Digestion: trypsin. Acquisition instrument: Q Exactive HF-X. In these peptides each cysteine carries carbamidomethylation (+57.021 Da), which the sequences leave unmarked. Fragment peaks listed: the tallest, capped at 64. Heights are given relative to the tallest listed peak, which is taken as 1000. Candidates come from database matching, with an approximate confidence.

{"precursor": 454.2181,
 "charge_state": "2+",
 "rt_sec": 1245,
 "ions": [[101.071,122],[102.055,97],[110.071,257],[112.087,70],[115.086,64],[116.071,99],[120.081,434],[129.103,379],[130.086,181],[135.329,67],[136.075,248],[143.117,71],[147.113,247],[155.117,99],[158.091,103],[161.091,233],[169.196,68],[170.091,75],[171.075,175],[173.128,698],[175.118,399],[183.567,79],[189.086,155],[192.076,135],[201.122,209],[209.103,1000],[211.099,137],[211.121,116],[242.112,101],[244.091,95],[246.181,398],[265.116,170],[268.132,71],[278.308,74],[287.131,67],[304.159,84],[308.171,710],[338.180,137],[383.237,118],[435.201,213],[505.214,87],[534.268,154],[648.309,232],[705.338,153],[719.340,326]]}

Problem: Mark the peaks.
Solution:
Imm-E 102.055
Imm-R-NH3 112.087
y1-NH3 158.091
a2 161.091
b2-H2O 171.075
y1 175.118
b2 189.086
b3-H2O 242.112
y2-NH3 287.131
y2 304.159
y3 435.201
y4 534.268
y5 648.309
y6 719.340

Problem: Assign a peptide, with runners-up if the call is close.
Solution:
1. TSANVMER 99%